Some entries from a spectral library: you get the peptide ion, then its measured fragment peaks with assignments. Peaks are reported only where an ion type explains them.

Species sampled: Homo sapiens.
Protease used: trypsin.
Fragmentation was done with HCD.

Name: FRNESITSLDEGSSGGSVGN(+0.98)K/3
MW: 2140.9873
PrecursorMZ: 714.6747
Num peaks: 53
120.082 4 imm. F
130.087 2 y1-NH3
145.061 2 GS internal
147.114 10 y1
173.129 13 SI-CO internal
201.124 14 SI internal
217.083 3 ES internal
229.120 3 LD internal
245.079 25 DE internal
262.141 10 y2
302.100 14 DEG internal
316.152 14 SLD internal
319.163 50 y3
344.668 4 y8-H2O 2+
358.165 5 LDE internal
397.188 5 y9 2+
417.202 22 TSLD internal
418.232 4 y4
424.719 5 b7 2+
459.232 24 b8-H2O 2+
468.237 12 b8 2+
505.263 6 y5
515.775 11 b9-H2O 2+
516.278 12 b9-H2O 2+ M+1
547.740 9 y12 2+
562.287 18 y6
573.283 4 b10-H2O 2+
582.291 22 b10 2+
582.792 29 b10 2+ M+1
604.280 5 y13 2+
619.308 66 y7
634.301 14 b5
646.811 16 b11 2+
666.814 4 b12-NH3 2+
675.326 5 b12 2+
706.342 64 y8
708.675 5 parent-H2O 3+
709.001 23 parent-NH3 3+
709.844 12 b13-H2O 2+
710.340 13 b13-H2O 2+ M+1
747.385 39 b6
793.373 48 y9
848.435 39 b7
850.396 100 y10
917.456 16 b8-H2O
935.462 31 b8
961.429 11 y11-H2O
979.441 32 y11
1048.554 21 b9
1076.462 4 y12-H2O
1094.471 51 y12
1163.571 19 b10
1207.557 3 y13
How sure: 99%

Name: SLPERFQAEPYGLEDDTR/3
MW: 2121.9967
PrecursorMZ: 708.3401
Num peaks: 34
102.055 10 imm. E
120.081 21 imm. F
136.076 25 imm. Y
158.093 3 y1-NH3
171.113 3 GL internal
173.128 100 a2
175.119 10 y1
201.123 18 b2
217.083 3 DT internal
227.103 4 PE internal
233.128 18 PY-CO internal
261.123 4 PY internal
276.166 53 y2
318.144 8 PYG internal
373.185 4 y3-H2O
391.193 10 y3
506.224 11 y4
533.244 24 y9 2+
533.747 26 y9 2+ M+1
583.322 7 b5
635.258 15 y5
658.328 7 PERFQ internal
729.364 9 PERFQA internal
748.345 10 y6
805.370 48 y7
858.408 36 b15-NH3 2+
866.919 4 b15 2+
929.471 4 b8
953.440 5 y16-NH3 2+
961.947 62 y16 2+
962.449 80 y16 2+ M+1
968.428 20 y8
1058.530 30 b9
1065.482 45 y9
How sure: 99%

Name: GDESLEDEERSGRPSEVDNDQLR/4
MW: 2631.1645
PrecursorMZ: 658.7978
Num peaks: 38
101.071 7 imm. Q
102.055 21 imm. E
145.061 17 a2
158.092 1 y1-NH3
173.056 37 b2
173.129 5 SL-CO internal
175.119 9 y1
183.113 2 SL-H2O internal
189.087 2 ES-CO internal
199.071 6 ES-H2O internal
201.123 9 SL internal
217.082 10 ES internal
229.118 6 EV internal
243.134 1 LE internal
245.076 6 DE internal
266.150 2 y4 2+
284.089 4 b3-H2O
288.203 2 y2
302.099 9 b3
371.120 4 b4-H2O
389.130 2 b4
416.261 11 y3
531.289 2 y4
586.621 10 y15 3+
629.637 13 y16 3+
645.333 9 y5
654.545 7 parent-NH3 4+
654.796 5 parent-NH3 4+ M+1
667.979 25 y17 3+
693.336 2 y12 2+
693.835 2 y12 2+ M+1
710.993 61 y18 3+
748.687 56 y19 3+
760.357 5 y6
777.699 100 y20 3+
820.713 34 y21 3+
992.944 2 y17-NH3 2+
1172.548 5 y10
How sure: 99%